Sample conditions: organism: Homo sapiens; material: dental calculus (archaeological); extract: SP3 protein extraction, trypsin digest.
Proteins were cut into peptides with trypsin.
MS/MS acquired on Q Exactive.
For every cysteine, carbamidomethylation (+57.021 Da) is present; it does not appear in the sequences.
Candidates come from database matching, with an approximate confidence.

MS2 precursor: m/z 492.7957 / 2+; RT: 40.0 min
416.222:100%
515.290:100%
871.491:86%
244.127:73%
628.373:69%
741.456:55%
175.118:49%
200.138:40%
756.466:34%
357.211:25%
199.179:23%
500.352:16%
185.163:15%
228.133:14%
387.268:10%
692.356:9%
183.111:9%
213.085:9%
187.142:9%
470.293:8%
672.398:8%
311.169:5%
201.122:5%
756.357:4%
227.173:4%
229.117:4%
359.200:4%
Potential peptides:
1. SGVLLVGPSR	99%
Modifications: none | Chemical formula: C43H77N13O13 | Neutral mass: 983.577 Da | Residues the ladder does not order: S1-V3, P8-S9
What each peak is: y4 (416.222); y5 (515.290); b3 (244.127); y6 (628.373); y7 (741.456); y1 (175.118); b4 (357.211); internal LL-CO (199.179); b5 (470.293); internal LL (227.173); y3 (359.200)